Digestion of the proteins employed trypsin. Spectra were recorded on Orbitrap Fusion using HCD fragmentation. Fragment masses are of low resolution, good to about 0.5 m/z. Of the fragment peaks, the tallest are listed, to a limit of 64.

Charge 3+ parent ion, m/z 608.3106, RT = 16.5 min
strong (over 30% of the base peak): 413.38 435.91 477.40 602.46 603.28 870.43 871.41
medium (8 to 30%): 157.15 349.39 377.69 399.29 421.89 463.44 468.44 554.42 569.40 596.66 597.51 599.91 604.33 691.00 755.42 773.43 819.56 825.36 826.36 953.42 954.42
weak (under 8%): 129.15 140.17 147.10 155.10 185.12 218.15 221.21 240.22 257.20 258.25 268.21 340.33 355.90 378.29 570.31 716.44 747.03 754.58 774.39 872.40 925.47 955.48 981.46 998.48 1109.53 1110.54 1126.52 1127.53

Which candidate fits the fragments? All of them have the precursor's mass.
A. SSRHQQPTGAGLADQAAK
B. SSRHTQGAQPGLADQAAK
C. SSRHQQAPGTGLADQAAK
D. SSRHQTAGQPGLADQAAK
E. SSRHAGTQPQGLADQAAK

B fits best.

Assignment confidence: 0.99
Peak identities: [(477.40, "b9++"), (870.43, "y9"), (602.46, "precursor-H2O+++"), (435.91, "y9++"), (871.41, "y9 13C"), (413.38, "b8++"), (603.28, "y6"), (953.42, "b9"), (825.36, "b8"), (468.44, "b9-H2O++"), (954.42, "b9 13C"), (773.43, "y8"), (377.69, "b7++"), (826.36, "b8 13C"), (399.29, "y4-H2O"), (349.39, "b6++"), (755.42, "y8-H2O"), (569.40, "b5"), (554.42, "b11++"), (129.15, "y1-H2O"), (716.44, "y7"), (747.03, "y15++"), (147.10, "y1"), (774.39, "y8 13C"), (981.46, "y10-NH3"), (218.15, "y2"), (1126.52, "y12"), (998.48, "y10"), (1127.53, "y12 13C")]